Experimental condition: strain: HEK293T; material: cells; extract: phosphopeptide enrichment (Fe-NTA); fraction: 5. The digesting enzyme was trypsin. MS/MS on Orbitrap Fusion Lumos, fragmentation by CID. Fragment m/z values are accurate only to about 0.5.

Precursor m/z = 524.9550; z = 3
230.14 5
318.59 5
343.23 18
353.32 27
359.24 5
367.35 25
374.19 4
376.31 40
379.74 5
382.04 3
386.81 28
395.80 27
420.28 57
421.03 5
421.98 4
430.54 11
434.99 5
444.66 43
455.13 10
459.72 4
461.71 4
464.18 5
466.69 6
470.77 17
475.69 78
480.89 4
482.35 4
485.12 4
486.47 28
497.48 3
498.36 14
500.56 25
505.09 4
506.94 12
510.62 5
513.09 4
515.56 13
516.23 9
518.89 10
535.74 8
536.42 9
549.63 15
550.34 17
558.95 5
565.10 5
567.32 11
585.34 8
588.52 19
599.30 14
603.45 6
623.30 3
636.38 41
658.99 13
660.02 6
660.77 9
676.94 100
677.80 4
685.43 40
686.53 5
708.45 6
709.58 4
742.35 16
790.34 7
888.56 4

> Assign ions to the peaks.
475.69: y2 | 420.28: y6++ | 444.66: b6++ | 636.38: b4-H3PO4 | 685.43: y4 | 376.31: y1 | 395.80: b6-H3PO4++ | 367.35: b5-H3PO4++ | 588.52: y3 | 343.23: y4++ | 742.35: y5 | 567.32: b3 | 455.13: y7-H3PO4++ | 790.34: b6-H3PO4 | 686.53: y4 isotope | 558.95: y9-H3PO4++ | 318.59: b4-H3PO4++ | 888.56: b6

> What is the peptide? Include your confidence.
  (tmt)-EAHS(ph)PGPLVK(tmt) - 0.99

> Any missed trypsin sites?
None were missed.